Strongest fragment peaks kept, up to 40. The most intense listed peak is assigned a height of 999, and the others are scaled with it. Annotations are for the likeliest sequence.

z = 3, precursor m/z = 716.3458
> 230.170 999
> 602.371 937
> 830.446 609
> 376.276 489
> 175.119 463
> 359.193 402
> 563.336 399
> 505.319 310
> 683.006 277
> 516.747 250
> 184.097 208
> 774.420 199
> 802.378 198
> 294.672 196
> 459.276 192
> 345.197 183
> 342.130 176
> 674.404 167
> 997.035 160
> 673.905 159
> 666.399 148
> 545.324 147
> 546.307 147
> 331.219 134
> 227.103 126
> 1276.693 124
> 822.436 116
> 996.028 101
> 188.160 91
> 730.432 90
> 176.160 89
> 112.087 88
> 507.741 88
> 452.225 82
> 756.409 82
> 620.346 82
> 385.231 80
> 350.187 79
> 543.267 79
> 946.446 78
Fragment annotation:
112.09 → immonium R-NH3
175.12 → y1
230.17 → intact tag
294.67 → y4 2+
331.22 → b1
342.13 → internal PED
350.19 → y5-H2O 2+
359.19 → y5 2+
385.23 → y3-NH3
452.23 → y7 2+
459.28 → b2
507.74 → y8-H2O 2+
516.75 → y8 2+
543.27 → internal EWAR
546.31 → b3
756.41 → b4-H2O
774.42 → b4
First choice: (+229.16)-TQSK(+100.02)PEDEADEWARR, 0.90
Mods: a TMT 6/10/11-plex tag on the N-terminus and succinylation on K4; Elemental formula: C87[13C]4H140N25[15N]O34; Calculated mass: 2146.0130 Da; Share of listed intensity explained: 41%; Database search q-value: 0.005; Protein: LIM domain-binding protein 3 (Ldb3, Q9JKS4); Neutral mass: 2146.016 Da

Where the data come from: The sample comes from Mus musculus. Experimental condition: strain: C57BL/6 background; material: tibialis anterior muscle; health: mixed: healthy and Duchenne muscular dystrophy models; time: 16 weeks of age; multiplexed genotypes: wild type, mdx, mdx52 (3 mice each); fraction: IEF fraction 25. Digestion enzyme: trypsin. Fragmentation was carried out by HCD, with Q Exactive as the instrument.